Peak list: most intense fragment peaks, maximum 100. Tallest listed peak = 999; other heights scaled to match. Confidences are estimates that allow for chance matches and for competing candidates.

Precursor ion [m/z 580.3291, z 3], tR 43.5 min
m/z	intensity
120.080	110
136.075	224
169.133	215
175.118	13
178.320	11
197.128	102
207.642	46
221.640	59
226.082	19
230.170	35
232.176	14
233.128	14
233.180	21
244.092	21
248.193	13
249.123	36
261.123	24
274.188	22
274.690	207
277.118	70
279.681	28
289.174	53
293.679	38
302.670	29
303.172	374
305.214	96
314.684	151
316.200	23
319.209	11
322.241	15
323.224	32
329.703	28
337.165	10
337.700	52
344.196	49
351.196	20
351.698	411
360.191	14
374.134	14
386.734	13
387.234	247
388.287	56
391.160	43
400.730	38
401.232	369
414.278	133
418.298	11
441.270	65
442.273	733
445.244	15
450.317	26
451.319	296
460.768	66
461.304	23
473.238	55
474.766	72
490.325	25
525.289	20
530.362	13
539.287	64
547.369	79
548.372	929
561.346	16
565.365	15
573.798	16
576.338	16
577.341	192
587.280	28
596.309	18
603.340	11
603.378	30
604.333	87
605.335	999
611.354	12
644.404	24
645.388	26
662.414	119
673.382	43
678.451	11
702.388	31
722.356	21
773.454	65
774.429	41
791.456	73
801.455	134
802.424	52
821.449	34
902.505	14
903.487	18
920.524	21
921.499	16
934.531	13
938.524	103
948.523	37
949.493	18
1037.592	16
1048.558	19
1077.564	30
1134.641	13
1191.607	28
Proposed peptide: [+304.2071]-HYPVFENPK[+304.2071] - 0.99
Mods: a TMTpro tag on the N-terminus and a TMTpro tag on K9
Error: -2.6 ppm
Backbone bonds with an ion: 8 of 8
From protein: Double-stranded RNA-specific adenosine deaminase (ADAR, P55265)
Residues: 988-996
Observed mass: 1737.965 Da
Stretches of unproven order: none
What each peak is:
451.319 → y1
548.372 → y2
274.690 → y2²⁺
662.414 → y3
791.456 → y4
938.524 → y5
1037.592 → y6
1134.641 → y7
442.273 → b1
221.640 → b1²⁺
605.335 → b2
303.172 → b2²⁺
702.388 → b3
351.698 → b3²⁺
801.455 → b4
401.232 → b4²⁺
948.523 → b5
474.766 → b5²⁺
1077.564 → b6
539.287 → b6²⁺
1191.607 → b7
596.309 → b7²⁺
530.362 → y2-H2O
644.404 → y3-H2O
645.388 → y3-NH3
773.454 → y4-H2O
774.429 → y4-NH3
921.499 → y5-NH3
414.278 → a1
577.341 → a2
920.524 → a5
169.133 → int. PV-CO
197.128 → int. PV
226.082 → int. EN-H2O
233.128 → int. YP-CO
244.092 → int. EN
249.123 → int. FE-CO
261.123 → int. YP
277.118 → int. FE
344.196 → int. PVF
360.191 → int. YPV
391.160 → int. FEN
473.238 → int. PVFE
587.280 → int. PVFEN
120.080 → Imm-F
136.075 → Imm-Y
305.214 → whole tag

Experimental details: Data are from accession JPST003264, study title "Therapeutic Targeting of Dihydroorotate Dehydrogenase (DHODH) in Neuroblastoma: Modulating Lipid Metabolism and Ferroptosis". Sample origin: Homo sapiens. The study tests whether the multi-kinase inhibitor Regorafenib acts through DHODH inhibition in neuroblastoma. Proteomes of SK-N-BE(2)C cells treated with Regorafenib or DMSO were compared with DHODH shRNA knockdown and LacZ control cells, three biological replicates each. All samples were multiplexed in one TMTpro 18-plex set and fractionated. Sample details: strain: SK-N-BE(2)C; material: cells; medium: DMEM with 10% fetal bovine serum; mixed conditions: Regorafenib vs DMSO vehicle, DHODH shRNA knockdown vs LacZ control; fraction: fraction 7. The proteins had been digested by trypsin. Measured on Orbitrap Fusion Lumos (HCD).